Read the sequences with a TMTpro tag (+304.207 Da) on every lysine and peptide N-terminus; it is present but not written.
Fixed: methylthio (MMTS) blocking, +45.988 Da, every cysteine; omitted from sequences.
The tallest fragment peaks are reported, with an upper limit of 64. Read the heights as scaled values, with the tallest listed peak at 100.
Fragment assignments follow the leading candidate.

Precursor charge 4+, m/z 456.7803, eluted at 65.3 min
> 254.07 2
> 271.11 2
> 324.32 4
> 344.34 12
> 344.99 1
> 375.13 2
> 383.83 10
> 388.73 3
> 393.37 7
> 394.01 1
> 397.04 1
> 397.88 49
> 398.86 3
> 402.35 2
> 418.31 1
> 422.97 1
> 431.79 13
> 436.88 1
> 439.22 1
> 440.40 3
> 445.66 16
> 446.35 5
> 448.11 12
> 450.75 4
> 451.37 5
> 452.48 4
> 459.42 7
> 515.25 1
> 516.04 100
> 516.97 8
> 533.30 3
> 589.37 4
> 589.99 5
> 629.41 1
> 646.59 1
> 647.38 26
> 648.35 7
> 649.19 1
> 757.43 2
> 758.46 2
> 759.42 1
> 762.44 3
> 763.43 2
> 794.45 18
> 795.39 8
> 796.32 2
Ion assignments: 451.37 [y1 +K], 459.42 [y5(2+)], 516.04 [y6(2+) +I], 344.34 [y6(3+)], 533.30 [b2 +LD], 794.45 [b4 +NF], 397.88 [b4(2+)], 647.38 [b3 or y3], 795.39 [b4 13C]
Rank 1: LDNFINRPVK (confident)
Chemical formula: C71[13C]14H140N18[15N]4O21 | Calculated monoisotopic mass: 1823.0914 Da | Bond coverage: 4 of 9 | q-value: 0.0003 | Protein: Bifunctional ligase/repressor BirA (birA, P06709) | Order taken from the database: L1-D2, N3-F4, N6-V9

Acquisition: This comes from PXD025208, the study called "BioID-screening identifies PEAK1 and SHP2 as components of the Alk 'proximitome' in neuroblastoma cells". The sample was sourced from Homo sapiens. The sample: strain: neuroblastoma cell line expressing inducible ALK-BirA*; material: cells; extract: streptavidin pull-down of biotinylated proteins. Protein digestion was performed with trypsin. Which instrument and fragmentation? Orbitrap Fusion Lumos and CID. Fragment masses are of low resolution, good to about 0.5 m/z.